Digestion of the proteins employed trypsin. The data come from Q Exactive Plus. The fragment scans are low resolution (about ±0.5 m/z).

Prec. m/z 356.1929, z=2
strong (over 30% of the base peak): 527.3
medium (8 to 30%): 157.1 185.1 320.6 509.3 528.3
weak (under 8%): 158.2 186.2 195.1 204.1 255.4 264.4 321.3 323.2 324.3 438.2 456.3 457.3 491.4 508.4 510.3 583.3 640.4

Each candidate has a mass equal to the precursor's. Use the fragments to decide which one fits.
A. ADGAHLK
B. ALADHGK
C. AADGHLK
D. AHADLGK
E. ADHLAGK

ALADHGK, candidate B. b and y ion matches: 2 for A, 8 for B, 2 for C, 4 for D and 5 for E.

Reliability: almost certain
What each peak is: 527.3 [y5], 157.1 [a2], 528.3 [y5 13C], 185.1 [b2], 509.3 [y5-H2O], 320.6 [y6++], 456.3 [y4], 264.4 [y5++], 640.4 [y6], 457.3 [y4 13C], 204.1 [y2]